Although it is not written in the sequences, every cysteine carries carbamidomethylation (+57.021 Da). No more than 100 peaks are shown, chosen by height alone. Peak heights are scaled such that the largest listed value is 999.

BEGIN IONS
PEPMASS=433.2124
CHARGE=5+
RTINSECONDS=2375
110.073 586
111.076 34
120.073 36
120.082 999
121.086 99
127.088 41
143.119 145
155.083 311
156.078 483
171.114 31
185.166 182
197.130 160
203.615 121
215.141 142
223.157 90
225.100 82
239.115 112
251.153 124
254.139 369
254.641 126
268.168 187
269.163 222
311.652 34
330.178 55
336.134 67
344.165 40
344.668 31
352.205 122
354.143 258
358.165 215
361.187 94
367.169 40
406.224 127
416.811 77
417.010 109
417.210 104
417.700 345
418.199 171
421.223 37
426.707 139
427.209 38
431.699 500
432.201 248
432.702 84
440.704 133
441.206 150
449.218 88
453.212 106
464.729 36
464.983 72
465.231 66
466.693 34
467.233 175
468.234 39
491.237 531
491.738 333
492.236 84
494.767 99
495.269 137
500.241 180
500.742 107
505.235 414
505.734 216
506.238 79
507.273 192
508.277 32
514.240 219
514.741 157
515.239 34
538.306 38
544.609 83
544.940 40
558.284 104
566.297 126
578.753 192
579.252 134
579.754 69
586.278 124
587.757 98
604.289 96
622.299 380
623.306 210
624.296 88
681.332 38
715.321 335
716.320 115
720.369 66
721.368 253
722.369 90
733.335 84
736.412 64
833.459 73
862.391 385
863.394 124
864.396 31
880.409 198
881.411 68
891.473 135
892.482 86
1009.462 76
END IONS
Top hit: ELSHHEFFM(ox)PGLVDTHIH
Estimated confidence: 99%
Could also be: none close
Modified residues: oxidation on M9; Molecular formula: C98H140N26O28S; Theoretical neutral mass: 2161.0051 Da; Error: +9.5 ppm; Measured neutral mass: 2161.026 Da; Order not fixed by the main ion series: E1-H4, G11-L12
Annotated peaks: 110.073 immonium H, 111.076 immonium H isotope, 120.082 immonium F, 121.086 immonium F isotope, 127.088 internal PG-CO, 143.119 internal GL-CO, 155.083 internal PG, 156.078 y1+, 171.114 internal GL, 203.615 y3++, 215.141 a2+, 225.100 internal SH, 239.115 internal TH, 251.153 y2-H2O+, 254.139 y4++, 254.641 y4++ isotope, 268.168 internal PGL, 269.163 y2+, 311.652 y5++, 330.178 y9+++, 336.134 internal DTH-H2O, 354.143 internal DTH, 358.165 b6-H2O++, 361.187 y6++, 367.169 b6++, 406.224 y3+, 440.704 b7++, 441.206 b7++ isotope, 449.218 b4-H2O+, 453.212 internal VDTH, 467.233 b4+, 468.234 b4+ isotope, 494.767 y9++, 505.235 b8-H2O++, 505.734 b8-H2O++ isotope, 506.238 b8-H2O++ 2nd isotope, 507.273 y4+, 508.277 y4+ isotope, 514.240 b8++, 514.741 b8++ isotope, 515.239 b8++ 2nd isotope, 578.753 b9-H2O++, 579.252 b9-H2O++ isotope, 579.754 b9-H2O++ 2nd isotope, 586.278 b15+++, 587.757 b9++, 604.289 b5+, 622.299 y5+, 623.306 y5+ isotope, 715.321 b6-H2O+, 716.320 b6-H2O+ isotope, 721.368 y6+, 722.369 y6+ isotope, 733.335 b6+, 862.391 b7-H2O+, 863.394 b7-H2O+ isotope, 864.396 b7-H2O+ 2nd isotope, 880.409 b7+, 881.411 b7+ isotope, 891.473 y8+, 892.482 y8+ isotope, 1009.462 b8-H2O+

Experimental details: This sample is of Homo sapiens origin. The fragmentation method was HCD.